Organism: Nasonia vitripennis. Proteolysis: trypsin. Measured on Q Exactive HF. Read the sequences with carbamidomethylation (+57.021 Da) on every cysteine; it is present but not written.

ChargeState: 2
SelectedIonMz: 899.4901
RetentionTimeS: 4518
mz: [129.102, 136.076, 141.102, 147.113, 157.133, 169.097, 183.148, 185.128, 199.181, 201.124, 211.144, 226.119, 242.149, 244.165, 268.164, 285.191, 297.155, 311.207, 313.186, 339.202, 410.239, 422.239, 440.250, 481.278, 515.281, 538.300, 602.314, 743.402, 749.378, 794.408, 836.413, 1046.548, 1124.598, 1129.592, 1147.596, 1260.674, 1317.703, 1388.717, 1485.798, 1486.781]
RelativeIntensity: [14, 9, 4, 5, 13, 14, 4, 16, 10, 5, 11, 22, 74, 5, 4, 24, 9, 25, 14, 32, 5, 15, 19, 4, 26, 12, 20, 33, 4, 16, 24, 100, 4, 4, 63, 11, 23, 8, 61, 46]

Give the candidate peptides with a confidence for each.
{"ALGAPAGITPISFSPAAEK": 0.99}

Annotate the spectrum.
[(147.11, "y1 +K"), (515.28, "y5"), (602.31, "y6 +S"), (749.38, "y7 +F"), (836.41, "y8 +S"), (1046.55, "y10 +PI"), (1147.60, "y11 +T"), (1260.67, "y12 +I"), (1317.70, "y13 +G"), (1485.80, "y15 +PA"), (743.40, "y15++"), (185.13, "b2 +AL"), (242.15, "b3 +G"), (313.19, "b4 +A"), (410.24, "b5 +P"), (481.28, "b6 +A"), (538.30, "b7 +G"), (129.10, "y1-H2O"), (1129.59, "y11-H2O"), (157.13, "a2"), (285.19, "a4"), (141.10, "int(AP-CO)"), (169.10, "int(AP)"), (183.15, "int(PI-CO)"), (201.12, "int(IS)"), (211.14, "int(PI)"), (226.12, "int(GAP)"), (297.16, "int(GAPA)"), (339.20, "int(LGAP)"), (440.25, "int(PAGIT)")]

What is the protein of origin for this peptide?
alanine--glyoxylate transaminase (100114599, A0A7M7INY0), residues 315 to 333; the same sequence is also encoded elsewhere (other genes: 1).

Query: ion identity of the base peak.
The ion y10 accounts for m/z 1046.548: the last 10 residues (PISFSPAAEK), charge 1+.

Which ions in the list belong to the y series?
y1, y5, y6, y7, y8, y10, y11, y12, y13 and y15.